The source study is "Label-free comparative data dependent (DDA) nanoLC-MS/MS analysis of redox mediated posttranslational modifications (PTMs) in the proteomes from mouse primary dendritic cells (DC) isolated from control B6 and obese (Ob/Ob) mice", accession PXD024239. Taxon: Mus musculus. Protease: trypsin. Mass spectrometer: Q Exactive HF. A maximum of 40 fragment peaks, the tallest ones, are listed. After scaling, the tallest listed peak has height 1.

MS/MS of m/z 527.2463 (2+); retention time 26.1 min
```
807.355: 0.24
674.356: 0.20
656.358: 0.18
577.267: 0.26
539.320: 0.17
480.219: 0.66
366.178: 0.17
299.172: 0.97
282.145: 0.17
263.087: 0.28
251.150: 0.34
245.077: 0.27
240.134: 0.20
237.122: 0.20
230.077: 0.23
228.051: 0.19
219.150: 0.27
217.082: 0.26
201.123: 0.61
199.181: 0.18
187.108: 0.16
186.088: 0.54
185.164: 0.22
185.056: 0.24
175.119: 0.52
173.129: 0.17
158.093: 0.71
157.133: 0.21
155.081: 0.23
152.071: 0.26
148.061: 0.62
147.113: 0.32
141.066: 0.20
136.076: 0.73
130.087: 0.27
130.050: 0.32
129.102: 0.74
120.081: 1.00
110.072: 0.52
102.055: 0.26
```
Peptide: LHDNPLTDE
Estimated confidence: very strong
Modified residues: none
Chemical formula: C44H68N12O18
Calculated monoisotopic mass: 1052.4775 Da
Error: +0.6 ppm
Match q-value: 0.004
From protein: N-alpha-acetyltransferase 15, NatA auxiliary subunit (Naa15, Q80UM3)
Residues: 568-576
Measured neutral mass: 1052.478 Da
Cleavage: one end was not made by the enzyme
Marked peaks:
```
807.355: 0.24 none
674.356: 0.20 none
656.358: 0.18 none
577.267: 0.26 b5+
539.320: 0.17 none
480.219: 0.66 b4+
366.178: 0.17 b3+
299.172: 0.97 none
282.145: 0.17 none
263.087: 0.28 y2+
251.150: 0.34 b2+
245.077: 0.27 y2-H2O+
240.134: 0.20 none
237.122: 0.20 none
230.077: 0.23 none
228.051: 0.19 none
219.150: 0.27 none
217.082: 0.26 none
201.123: 0.61 none
199.181: 0.18 none
187.108: 0.16 none
186.088: 0.54 none
185.164: 0.22 none
185.056: 0.24 none
175.119: 0.52 none
173.129: 0.17 none
158.093: 0.71 none
157.133: 0.21 none
155.081: 0.23 none
152.071: 0.26 none
148.061: 0.62 y1+
147.113: 0.32 none
141.066: 0.20 none
136.076: 0.73 none
130.087: 0.27 none
130.050: 0.32 y1-H2O+
129.102: 0.74 none
120.081: 1.00 none
110.072: 0.52 imm H
102.055: 0.26 imm E
```